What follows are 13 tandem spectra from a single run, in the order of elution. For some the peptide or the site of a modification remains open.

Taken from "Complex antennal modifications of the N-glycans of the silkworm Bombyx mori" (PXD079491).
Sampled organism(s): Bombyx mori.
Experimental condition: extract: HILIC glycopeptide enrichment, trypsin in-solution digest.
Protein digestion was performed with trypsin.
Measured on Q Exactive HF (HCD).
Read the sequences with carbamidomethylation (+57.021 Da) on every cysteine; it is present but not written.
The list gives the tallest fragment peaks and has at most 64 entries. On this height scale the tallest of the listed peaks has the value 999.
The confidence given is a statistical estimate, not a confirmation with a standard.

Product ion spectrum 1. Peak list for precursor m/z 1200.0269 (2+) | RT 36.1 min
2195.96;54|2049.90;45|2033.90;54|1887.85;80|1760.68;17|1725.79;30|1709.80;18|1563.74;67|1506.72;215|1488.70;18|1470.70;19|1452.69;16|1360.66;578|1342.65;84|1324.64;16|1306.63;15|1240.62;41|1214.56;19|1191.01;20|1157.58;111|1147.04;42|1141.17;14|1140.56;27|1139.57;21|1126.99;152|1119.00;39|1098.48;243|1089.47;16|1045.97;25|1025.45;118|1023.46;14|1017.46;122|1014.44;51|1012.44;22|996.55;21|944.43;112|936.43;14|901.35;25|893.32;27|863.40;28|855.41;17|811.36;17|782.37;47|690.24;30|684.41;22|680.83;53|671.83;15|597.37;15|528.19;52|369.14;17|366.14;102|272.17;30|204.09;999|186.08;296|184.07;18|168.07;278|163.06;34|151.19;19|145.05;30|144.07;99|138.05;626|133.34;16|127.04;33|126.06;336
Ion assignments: 138.05: HexNAc fragment; 144.07: HexNAc fragment; 168.07: HexNAc-2H2O; 186.08: HexNAc-H2O; 204.09: HexNAc; 366.14: HexHexNAc; 528.19: Hex2HexNAc; 597.37: y5; 680.83: Y1^2+; 684.41: y6; 782.37: Y2^2+; 811.36: b7; 855.41: Y2+Fuc^2+; 863.40: Y3^2+; 944.43: Y4^2+; 1025.45: Y5^2+; 1157.58: Y0; 1360.66: Y1; 1506.72: Y1+Fuc; 1563.74: Y2; 1709.80: Y2+Fuc; 1725.79: Y3; 1887.85: Y4; 2049.90: Y5
Assignment: ETN[+1241.4545]ESHILSK (very likely)

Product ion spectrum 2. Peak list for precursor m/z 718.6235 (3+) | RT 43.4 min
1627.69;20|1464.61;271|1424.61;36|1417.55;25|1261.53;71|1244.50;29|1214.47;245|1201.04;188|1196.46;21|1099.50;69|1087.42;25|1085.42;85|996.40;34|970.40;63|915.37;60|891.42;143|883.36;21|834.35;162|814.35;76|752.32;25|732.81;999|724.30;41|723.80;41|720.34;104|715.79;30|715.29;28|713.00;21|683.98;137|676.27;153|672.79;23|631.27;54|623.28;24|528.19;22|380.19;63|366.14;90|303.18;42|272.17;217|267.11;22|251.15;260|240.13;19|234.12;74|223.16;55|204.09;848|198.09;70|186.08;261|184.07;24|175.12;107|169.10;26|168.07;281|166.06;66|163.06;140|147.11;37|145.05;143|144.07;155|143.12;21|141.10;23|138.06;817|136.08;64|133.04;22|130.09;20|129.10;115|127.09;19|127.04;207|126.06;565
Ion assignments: 138.06: HexNAc fragment; 144.07: HexNAc fragment; 168.07: HexNAc-2H2O; 175.12: y1; 186.08: HexNAc-H2O; 204.09: HexNAc; 223.16: a2; 251.15: b2; 267.11: int(HE); 366.14: HexHexNAc; 380.19: b3; 528.19: Hex2HexNAc; 631.27: Y0^2+; 732.81: Y1^2+; 834.35: Y2^2+; 915.37: Y3^2+; 996.40: Y4^2+; 1087.42: b9; 1261.53: Y0; 1464.61: Y1
Assignment: LHEDSMEMN[+892.3172]R (very likely)

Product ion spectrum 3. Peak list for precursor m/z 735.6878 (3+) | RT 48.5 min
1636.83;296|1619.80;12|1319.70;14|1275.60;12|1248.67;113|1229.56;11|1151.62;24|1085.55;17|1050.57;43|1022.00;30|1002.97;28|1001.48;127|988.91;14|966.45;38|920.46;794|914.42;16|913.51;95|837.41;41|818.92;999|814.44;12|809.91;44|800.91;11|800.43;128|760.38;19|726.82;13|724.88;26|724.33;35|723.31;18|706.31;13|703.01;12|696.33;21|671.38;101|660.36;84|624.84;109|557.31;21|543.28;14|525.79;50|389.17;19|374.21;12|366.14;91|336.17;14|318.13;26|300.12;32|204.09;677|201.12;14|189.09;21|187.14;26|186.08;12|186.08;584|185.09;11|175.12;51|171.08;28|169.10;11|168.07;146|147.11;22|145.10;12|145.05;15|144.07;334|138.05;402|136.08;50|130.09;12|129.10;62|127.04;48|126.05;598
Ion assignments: 138.05: HexNAc fragment; 144.07: HexNAc fragment; 168.07: HexNAc-2H2O; 169.10: int(AP); 171.08: b2-H2O; 175.12: y1; 186.08: HexNAc-H2O; 189.09: b2; 201.12: int(TV); 204.09: HexNAc; 300.12: b3-H2O; 318.13: b3; 336.17: int(PTH); 366.14: HexHexNAc; 374.21: y3; 389.17: b4; 525.79: y9^2+; 557.31: y5-NH3; 624.84: y11^2+; 660.36: y12^2+; 671.38: y6; 696.33: a7; 724.33: b7; 724.88: y13^2+; 800.43: y7; 818.92: Y0^2+; 837.41: b8; 913.51: y8; 920.46: Y1^2+; 966.45: b9; 1050.57: y9; 1151.62: y10; 1248.67: y11; 1319.70: y12; 1636.83: Y0
Assignment: STEAPTHIEPTVQAR and O-linked sugar of composition HexNAc2Hex1 (+568.212 Da), position not fixed by the fragments (very likely)

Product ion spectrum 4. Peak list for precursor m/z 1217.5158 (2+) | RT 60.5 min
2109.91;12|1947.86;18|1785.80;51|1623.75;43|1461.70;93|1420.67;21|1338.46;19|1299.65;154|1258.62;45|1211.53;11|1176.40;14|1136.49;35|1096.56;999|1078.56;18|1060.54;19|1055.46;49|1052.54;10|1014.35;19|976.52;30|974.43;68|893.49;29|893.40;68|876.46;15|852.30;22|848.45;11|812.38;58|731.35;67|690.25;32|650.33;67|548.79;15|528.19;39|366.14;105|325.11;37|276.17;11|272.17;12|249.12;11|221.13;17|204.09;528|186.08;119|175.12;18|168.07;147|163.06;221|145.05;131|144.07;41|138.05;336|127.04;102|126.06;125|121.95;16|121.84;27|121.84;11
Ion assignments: 138.05: HexNAc fragment; 144.07: HexNAc fragment; 168.07: HexNAc-2H2O; 175.12: y1; 186.08: HexNAc-H2O; 204.09: HexNAc; 221.13: a2; 249.12: b2; 276.17: y2; 366.14: HexHexNAc; 528.19: Hex2HexNAc; 548.79: Y1^2+; 650.33: Y2^2+; 731.35: Y3^2+; 812.38: Y4^2+; 893.40: Y5^2+; 893.49: Y0; 1096.56: Y1; 1299.65: Y2; 1461.70: Y3; 1623.75: Y4; 1785.80: Y5
Assignment: TFAAN[+1540.5285]ITR (very likely)

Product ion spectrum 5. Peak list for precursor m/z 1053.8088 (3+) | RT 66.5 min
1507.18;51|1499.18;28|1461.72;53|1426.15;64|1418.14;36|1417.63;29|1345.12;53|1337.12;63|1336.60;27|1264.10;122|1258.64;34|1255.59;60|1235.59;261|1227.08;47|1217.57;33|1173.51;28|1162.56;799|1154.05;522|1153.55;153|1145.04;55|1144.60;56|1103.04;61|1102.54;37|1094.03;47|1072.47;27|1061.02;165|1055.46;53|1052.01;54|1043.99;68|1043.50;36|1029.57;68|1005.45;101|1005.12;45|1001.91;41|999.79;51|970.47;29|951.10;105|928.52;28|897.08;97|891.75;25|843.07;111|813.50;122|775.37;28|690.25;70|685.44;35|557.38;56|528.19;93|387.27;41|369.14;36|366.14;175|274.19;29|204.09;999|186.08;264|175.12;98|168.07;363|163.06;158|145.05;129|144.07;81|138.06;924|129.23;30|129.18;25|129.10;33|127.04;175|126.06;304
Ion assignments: 138.06: HexNAc fragment; 144.07: HexNAc fragment; 168.07: HexNAc-2H2O; 175.12: y1; 186.08: HexNAc-H2O; 204.09: HexNAc; 274.19: y2; 366.14: HexHexNAc; 369.14: b3-NH3; 387.27: y3; 528.19: Hex2HexNAc; 557.38: y5; 685.44: y6; 775.37: Y1^3+; 813.50: y7; 843.07: Y2^3+; 891.75: Y2+Fuc^3+; 897.08: Y3^3+; 928.52: y8; 951.10: Y4^3+; 1005.12: Y5^3+; 1005.45: Y5^3+ M+1; 1029.57: y9; 1061.02: Y0^2+; 1144.60: y10; 1162.56: Y1^2+; 1235.59: Y1+Fuc^2+; 1258.64: y11; 1264.10: Y2^2+; 1337.12: Y2+Fuc^2+; 1345.12: Y3^2+; 1426.15: Y4^2+; 1507.18: Y5^2+
Assignment: QEQGEYKN[+1038.3751]DTDQQGLLVR (very likely)

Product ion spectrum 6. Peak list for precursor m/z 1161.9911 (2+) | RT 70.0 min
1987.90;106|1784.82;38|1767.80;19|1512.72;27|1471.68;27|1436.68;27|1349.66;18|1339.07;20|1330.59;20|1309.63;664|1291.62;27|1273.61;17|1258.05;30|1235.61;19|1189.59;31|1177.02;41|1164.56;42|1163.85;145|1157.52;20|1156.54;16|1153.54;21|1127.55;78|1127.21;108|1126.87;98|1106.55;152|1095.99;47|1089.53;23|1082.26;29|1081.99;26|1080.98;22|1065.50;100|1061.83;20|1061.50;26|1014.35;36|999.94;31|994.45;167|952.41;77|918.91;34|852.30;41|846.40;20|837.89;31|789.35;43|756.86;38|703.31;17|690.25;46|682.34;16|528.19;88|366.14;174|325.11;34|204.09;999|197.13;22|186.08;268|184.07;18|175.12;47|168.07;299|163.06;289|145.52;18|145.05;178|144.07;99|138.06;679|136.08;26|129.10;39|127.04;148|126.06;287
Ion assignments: none
Assignment: unknown

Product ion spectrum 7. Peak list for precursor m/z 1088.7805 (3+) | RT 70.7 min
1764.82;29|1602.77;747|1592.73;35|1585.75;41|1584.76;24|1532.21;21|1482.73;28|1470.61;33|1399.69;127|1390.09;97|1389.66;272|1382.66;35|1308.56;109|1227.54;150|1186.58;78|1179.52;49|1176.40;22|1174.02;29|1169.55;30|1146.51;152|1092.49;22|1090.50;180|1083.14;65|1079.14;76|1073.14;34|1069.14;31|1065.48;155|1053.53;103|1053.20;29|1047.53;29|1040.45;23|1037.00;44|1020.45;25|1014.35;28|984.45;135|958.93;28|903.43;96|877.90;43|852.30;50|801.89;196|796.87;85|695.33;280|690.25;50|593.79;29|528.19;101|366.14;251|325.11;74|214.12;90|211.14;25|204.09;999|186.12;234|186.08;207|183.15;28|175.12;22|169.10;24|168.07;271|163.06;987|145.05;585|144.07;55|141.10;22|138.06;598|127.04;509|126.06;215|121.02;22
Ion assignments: none
Assignment: no peptide assigned

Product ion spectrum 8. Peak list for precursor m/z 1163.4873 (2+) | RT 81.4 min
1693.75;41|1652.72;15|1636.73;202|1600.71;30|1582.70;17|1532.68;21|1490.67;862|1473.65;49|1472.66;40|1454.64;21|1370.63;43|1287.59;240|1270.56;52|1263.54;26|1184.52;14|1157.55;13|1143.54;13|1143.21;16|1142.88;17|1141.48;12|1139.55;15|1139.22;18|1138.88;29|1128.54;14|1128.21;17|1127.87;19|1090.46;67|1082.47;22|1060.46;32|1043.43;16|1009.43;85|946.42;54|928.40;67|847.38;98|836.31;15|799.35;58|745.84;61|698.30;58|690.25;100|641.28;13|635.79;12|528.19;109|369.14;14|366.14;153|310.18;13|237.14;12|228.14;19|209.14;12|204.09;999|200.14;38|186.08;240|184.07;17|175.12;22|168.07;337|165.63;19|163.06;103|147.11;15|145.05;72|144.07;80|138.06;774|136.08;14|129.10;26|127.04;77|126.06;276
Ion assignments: 129.10: y1-H2O; 136.08: imm Y; 138.06: HexNAc fragment; 144.07: HexNAc fragment; 147.11: y1; 168.07: HexNAc-2H2O; 186.08: HexNAc-H2O; 200.14: a2; 204.09: HexNAc; 228.14: b2; 310.18: y2; 366.14: HexHexNAc; 528.19: Hex2HexNAc; 641.28: y5; 698.30: y6; 745.84: Y1^2+; 799.35: y7; 847.38: Y2^2+; 928.40: y8-H2O; 946.42: y8; 1009.43: Y4^2+; 1043.43: y9-NH3; 1060.46: y9; 1090.46: Y5^2+; 1141.48: b10; 1287.59: Y0; 1490.67: Y1; 1636.73: Y1+Fuc; 1693.75: Y2
Assignment: NLN[+1038.3751]FTGSDEYK (very likely)

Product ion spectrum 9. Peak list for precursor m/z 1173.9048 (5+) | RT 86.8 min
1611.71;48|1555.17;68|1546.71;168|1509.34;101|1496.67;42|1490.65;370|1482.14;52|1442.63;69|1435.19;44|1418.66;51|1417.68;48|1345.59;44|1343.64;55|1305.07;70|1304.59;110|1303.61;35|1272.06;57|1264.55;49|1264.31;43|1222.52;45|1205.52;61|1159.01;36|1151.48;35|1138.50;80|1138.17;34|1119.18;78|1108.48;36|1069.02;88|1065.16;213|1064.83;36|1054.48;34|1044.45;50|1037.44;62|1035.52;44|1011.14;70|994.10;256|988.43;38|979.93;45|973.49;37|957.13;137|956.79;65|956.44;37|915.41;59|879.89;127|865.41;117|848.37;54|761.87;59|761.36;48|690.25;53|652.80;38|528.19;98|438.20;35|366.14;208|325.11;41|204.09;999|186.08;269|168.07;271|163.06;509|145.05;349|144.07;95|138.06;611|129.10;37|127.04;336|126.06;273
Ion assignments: none
Assignment: unidentified

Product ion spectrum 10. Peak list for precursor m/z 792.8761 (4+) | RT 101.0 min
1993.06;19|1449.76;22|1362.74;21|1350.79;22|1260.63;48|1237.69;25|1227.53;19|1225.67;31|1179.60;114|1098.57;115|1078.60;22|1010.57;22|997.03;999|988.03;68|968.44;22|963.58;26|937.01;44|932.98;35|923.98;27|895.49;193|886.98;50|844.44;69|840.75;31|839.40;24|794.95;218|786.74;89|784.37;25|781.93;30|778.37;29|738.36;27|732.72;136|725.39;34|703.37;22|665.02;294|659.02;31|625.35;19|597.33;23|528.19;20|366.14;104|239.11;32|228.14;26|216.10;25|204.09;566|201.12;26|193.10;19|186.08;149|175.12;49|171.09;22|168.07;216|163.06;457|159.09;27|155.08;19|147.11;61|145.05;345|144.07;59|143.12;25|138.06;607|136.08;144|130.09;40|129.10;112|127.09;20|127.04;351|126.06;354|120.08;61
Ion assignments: 120.08: imm F; 129.10: y1-H2O; 130.09: y1-NH3; 138.06: HexNAc fragment; 144.07: HexNAc fragment; 147.11: y1; 168.07: HexNAc-2H2O; 186.08: HexNAc-H2O; 201.12: int(IS); 204.09: HexNAc; 228.14: b2; 366.14: HexHexNAc; 528.19: Hex2HexNAc; 597.33: Y0^3+; 665.02: Y1^3+; 725.39: y12^2+; 732.72: Y2^3+; 781.93: y13^2+; 786.74: Y3^3+; 840.75: Y4^3+; 895.49: Y0^2+; 963.58: y8; 997.03: Y1^2+; 1078.60: y9; 1098.57: Y2^2+; 1179.60: Y3^2+; 1225.67: y10; 1260.63: Y4^2+; 1362.74: y11; 1449.76: y12; 1993.06: Y1
Assignment: LNISHFDLERPIAHK carrying about 1379 Da of N-glycan of unsettled composition (very likely)

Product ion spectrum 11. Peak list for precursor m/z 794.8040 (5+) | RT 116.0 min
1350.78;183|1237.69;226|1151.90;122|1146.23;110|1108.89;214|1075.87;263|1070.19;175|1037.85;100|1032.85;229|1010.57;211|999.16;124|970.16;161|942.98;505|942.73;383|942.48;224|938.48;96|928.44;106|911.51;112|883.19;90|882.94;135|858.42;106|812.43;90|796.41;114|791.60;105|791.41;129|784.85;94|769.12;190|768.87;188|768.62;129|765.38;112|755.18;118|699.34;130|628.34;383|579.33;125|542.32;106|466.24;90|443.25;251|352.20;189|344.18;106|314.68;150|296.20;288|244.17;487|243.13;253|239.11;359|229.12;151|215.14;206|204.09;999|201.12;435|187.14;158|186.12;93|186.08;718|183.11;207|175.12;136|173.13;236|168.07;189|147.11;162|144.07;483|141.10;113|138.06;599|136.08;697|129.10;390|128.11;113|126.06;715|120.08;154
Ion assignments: none
Assignment: no confident match

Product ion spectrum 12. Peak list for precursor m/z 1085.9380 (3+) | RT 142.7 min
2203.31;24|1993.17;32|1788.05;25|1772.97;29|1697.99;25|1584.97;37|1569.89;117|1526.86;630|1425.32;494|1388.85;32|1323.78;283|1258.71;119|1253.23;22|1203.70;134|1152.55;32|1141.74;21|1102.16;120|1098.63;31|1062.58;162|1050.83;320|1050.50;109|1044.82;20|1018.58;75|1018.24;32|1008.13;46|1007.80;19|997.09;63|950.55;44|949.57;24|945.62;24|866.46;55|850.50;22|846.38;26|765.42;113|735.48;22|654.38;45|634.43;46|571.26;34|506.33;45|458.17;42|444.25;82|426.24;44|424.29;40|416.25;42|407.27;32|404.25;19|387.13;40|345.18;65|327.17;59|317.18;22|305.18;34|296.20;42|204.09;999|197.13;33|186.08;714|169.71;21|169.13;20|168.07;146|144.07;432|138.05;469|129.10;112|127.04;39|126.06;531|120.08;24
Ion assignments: 129.10: y1-H2O; 138.05: HexNAc fragment; 144.07: HexNAc fragment; 168.07: HexNAc-2H2O; 169.13: int(VP-CO); 186.08: HexNAc-H2O; 197.13: int(VP); 204.09: HexNAc; 296.20: int(PVV); 305.18: y3; 317.18: a4; 327.17: b4-H2O; 345.18: b4; 404.25: y4; 407.27: int(VPLP); 416.25: a5; 424.29: int(PVVK); 426.24: b5-H2O; 444.25: b5; 506.33: int(PLPVV); 634.43: int(PLPVVK); 654.38: b7; 765.42: y7; 850.50: b9; 866.46: y8; 949.57: b10; 950.55: Y1^3+; 997.09: y19^2+; 1062.58: y10; 1102.16: y21^2+; 1258.71: y12; 1323.78: Y0^2+; 1388.85: b14; 1425.32: Y1^2+; 1569.89: y15; 1584.97: b16; 1697.99: y16; 1993.17: y19; 2203.31: y21
Assignment: GSSIVPLPVVKPTIPVPVTPTYVASK plus O-linked sugar of composition HexNAc3 (+609.238 Da), site not determined (very likely)

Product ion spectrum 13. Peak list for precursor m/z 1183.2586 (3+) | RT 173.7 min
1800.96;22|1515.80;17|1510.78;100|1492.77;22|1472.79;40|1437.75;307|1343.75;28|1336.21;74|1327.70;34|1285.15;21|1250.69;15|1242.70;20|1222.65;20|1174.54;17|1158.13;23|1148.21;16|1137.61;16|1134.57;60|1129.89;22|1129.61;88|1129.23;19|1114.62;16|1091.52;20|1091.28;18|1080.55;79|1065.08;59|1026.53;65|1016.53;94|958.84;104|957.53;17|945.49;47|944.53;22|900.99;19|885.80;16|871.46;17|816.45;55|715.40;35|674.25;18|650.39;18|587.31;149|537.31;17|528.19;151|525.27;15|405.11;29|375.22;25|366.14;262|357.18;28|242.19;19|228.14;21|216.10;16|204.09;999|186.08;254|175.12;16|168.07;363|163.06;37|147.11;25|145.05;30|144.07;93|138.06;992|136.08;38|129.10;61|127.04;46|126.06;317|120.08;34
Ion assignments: 129.10: y1-H2O; 138.06: HexNAc fragment; 144.07: HexNAc fragment; 147.11: y1; 168.07: HexNAc-2H2O; 186.08: HexNAc-H2O; 204.09: HexNAc; 216.10: int(SQ); 228.14: b2; 357.18: b3; 366.14: HexHexNAc; 375.22: y3; 525.27: b5-H2O; 528.19: Hex2HexNAc; 587.31: y5; 715.40: y6; 816.45: y7; 871.46: b8; 900.99: y16^2+; 945.49: y8; 957.53: y17^2+; 958.84: Y1^3+; 1016.53: y9; 1026.53: Y2^3+; 1065.08: y19^2+; 1080.55: Y3^3+; 1114.62: y20^2+; 1129.61: y10; 1134.57: Y4^3+; 1158.13: y21^2+; 1222.65: y22^2+; 1242.70: y11; 1336.21: Y0^2+; 1343.75: y12; 1437.75: Y1^2+; 1472.79: y13; 1510.78: Y1+Fuc^2+; 1800.96: y16
Assignment: INESVSQLTNIETIIAETKPDLDK, glycosylated (about 876 Da of glycan, composition uncertain) (very likely)